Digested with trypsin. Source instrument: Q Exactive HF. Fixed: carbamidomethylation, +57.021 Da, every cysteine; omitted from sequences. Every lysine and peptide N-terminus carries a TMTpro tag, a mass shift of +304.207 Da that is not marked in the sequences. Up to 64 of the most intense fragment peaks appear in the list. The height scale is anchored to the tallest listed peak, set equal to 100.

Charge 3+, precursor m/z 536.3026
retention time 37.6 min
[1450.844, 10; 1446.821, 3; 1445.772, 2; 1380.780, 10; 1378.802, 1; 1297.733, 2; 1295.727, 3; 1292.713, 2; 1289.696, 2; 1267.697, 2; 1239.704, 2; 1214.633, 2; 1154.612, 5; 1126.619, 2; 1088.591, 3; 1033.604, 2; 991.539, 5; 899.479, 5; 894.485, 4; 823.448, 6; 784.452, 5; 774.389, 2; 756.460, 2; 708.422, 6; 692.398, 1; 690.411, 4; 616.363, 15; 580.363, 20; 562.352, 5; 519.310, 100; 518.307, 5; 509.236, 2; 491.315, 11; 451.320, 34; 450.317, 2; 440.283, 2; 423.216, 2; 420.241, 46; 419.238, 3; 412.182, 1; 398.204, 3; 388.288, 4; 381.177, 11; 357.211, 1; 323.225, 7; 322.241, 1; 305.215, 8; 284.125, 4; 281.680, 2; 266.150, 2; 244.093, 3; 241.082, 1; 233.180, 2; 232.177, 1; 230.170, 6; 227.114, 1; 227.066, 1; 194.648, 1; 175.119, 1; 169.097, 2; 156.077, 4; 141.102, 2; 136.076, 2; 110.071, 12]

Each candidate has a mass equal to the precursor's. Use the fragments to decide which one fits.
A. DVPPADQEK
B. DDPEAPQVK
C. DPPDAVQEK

A.

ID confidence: very high
Peak assignments: 141.10 (internal-PA-CO), 169.10 (internal-PA), 244.09 (internal-DQ), 266.15 (internal-PPA), 281.68 (y2-H2O^2), 284.13 (internal-PAD), 305.22 (intact tag), 381.18 (internal-PPAD), 412.18 (internal-PADQ), 420.24 (b1), 451.32 (y1), 491.32 (a2), 509.24 (internal-PPADQ), 519.31 (b2), 562.35 (y2-H2O), 580.36 (y2), 616.36 (b3), 690.41 (y3-H2O), 708.42 (y3), 756.46 (a5), 784.45 (b5), 823.45 (y4), 894.49 (y5), 899.48 (b6), 991.54 (y6), 1088.59 (y7)